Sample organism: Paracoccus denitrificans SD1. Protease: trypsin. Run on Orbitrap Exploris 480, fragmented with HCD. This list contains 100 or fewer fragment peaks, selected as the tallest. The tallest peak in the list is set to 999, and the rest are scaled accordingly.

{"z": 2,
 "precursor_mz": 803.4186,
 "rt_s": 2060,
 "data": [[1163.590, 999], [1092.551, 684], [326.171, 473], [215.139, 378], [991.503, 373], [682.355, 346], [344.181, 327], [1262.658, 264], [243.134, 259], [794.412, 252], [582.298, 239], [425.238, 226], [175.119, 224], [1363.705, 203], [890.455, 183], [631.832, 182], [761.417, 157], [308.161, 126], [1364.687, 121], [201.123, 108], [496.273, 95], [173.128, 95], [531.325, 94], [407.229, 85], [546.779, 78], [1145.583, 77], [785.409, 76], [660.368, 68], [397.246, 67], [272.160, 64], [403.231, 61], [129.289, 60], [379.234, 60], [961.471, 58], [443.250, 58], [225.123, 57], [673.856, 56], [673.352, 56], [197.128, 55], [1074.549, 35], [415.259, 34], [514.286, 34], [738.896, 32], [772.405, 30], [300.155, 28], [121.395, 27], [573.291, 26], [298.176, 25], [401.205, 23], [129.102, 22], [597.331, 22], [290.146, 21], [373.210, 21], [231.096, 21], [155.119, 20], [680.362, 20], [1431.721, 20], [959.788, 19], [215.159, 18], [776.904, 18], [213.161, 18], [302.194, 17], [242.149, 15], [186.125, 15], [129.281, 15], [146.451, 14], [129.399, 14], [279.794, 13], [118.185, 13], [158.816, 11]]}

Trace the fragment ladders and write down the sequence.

With a charge of 2+, the precursor at m/z 803.4186 amounts to 1604.823 Da as a neutral molecule.

Reading the y ions from the C-terminus, with water plus a proton (19.018) as the start:
y1 175.119: +156.101 = R
y2 290.146: +115.027 = D
y3 403.231: +113.085 = L/I
y4 531.325: +128.094 = K
y5 660.368: +129.043 = E
y6 761.417: +101.049 = T
y7 890.455: +129.038 = E
y8 991.503: +101.048 = T
y9 1092.551: +101.048 = T
y10 1163.590: +71.039 = A
y11 1262.658: +99.068 = V
y12 1363.705: +101.047 = T
From the last y ion to the whole peptide (MH+): 242.12 = tentatively E + L/I, or K + N, order unknown

The b-ion series, read from the N-terminus, with a start of 1.007 (one proton):
b2 243.134: +242.127 = tentatively E + L/I, or K + N, order unknown
b3 344.181: +101.047 = T
b4 443.250: +99.069 = V
b5 514.286: +71.036 = A
b 1431.721: +917.435 = residues left unassigned
End of the b ladder to MH+ - H2O: 156.10 = R

Together the steps give [242.127]TVATTETEKLDR, with each open stretch written as its mass. Leu and Ile weigh the same, so both are written L.

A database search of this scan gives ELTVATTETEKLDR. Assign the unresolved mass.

The gap of 242.127 is EL, calculated 242.127.
The whole peptide comes to 1604.826 Da, against 1604.823 measured.

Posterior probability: 0.99
Marked peaks: y10 = 1163.59, y9 = 1092.55, b3-H2O = 326.17, a2 = 215.14, y8 = 991.50, y12++ = 682.36, b3 = 344.18, y11 = 1262.66, b2 = 243.13, precursor-H2O++ = 794.41, y10++ = 582.30, b4-H2O = 425.24, y1 = 175.12, y12 = 1363.71, y7 = 890.46, y11++ = 631.83, y6 = 761.42, int. TV = 201.12, b5-H2O = 496.27, int. TV-CO = 173.13, y4 = 531.33, y9++ = 546.78, y10-H2O = 1145.58, y5 = 660.37, int. TVA = 272.16, y3 = 403.23, b4 = 443.25, b2-H2O = 225.12, y12-H2O++ 13C = 673.86, y12-H2O++ = 673.35, y9-H2O = 1074.55, b5 = 514.29, y13++ = 738.90, y10-H2O++ = 573.29, y2 = 290.15, int. TVAT = 373.21, int. TE = 231.10, b13 = 1431.72